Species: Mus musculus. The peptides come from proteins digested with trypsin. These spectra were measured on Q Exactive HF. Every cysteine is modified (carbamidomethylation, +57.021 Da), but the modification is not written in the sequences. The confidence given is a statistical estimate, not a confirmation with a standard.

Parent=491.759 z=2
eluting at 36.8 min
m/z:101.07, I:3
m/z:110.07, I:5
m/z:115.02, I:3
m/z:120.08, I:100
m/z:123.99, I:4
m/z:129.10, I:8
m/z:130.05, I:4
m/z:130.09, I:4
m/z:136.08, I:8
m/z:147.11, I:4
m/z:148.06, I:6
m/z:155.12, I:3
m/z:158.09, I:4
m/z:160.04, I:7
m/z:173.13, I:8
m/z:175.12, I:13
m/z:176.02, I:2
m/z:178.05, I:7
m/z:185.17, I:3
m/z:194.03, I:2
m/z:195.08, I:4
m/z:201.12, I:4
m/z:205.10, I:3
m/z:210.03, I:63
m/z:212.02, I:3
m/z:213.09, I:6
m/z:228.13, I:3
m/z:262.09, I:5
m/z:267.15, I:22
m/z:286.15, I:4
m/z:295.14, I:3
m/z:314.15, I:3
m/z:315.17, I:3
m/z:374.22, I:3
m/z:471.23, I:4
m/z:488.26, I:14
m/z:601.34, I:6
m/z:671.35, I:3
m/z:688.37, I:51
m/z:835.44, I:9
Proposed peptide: FFSINAQR
Assignment confidence: very high, 99%
Modifications: none
Molecular formula: C45H67N13O12
Monoisotopic mass: 981.5032 Da
Matched intensity: 63%
Backbone bonds with an ion: 6 of 7
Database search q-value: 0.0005
Protein: E3 ubiquitin-protein ligase TRIP12 (Trip12, G5E870)
Position in protein: 578-585
Taxon: Mus musculus
Precursor neutral mass: 981.503 Da
Fragment matches: 101.07: immonium Q, 120.08: immonium F, 158.09: y1-NH3, 173.13: SI-CO internal, 175.12: y1, 201.12: SI internal, 228.13: IN internal, 267.15: a2, 286.15: y2-NH3, 295.14: b2, 314.15: NAQ internal, 315.17: SIN internal, 374.22: y3, 471.23: y4-NH3, 488.26: y4, 601.34: y5, 671.35: y6-NH3, 688.37: y6, 835.44: y7